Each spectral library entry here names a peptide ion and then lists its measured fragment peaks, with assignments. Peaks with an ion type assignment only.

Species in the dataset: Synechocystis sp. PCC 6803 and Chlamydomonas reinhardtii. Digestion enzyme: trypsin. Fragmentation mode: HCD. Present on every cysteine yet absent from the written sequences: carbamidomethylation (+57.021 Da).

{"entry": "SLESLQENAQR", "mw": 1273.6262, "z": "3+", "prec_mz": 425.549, "MZ": [173.128,175.118,201.123,286.151,303.176,330.165,374.213,399.187,417.196,488.257,600.273,617.297,728.327,745.361], "i": [10000,2693,4895,1462,1794,1266,2302,1150,858,4136,1495,5068,2278,1715], "ion": ["a2","y1","b2","y2-NH3","y2","b3","y3","b4-H2O","b4","y4","y5-NH3","y5","y6-NH3","y6"]}
Confidence: almost certain, 99%

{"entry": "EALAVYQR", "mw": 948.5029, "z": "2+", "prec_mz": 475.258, "MZ": [136.075,157.133,173.092,175.118,183.076,185.129,201.087,296.160,303.177,367.197,466.239,565.307,636.343,749.425], "i": [10000,1125,2236,2493,934,810,2488,3472,1132,862,5127,5137,6626,3223], "ion": ["imm Y","int AL-CO","a2","y1","b2-H2O","int AL","b2","b3-H2O","y2","b4-H2O","y3","y4","y5","y6"]}
Confidence: almost certain, 99%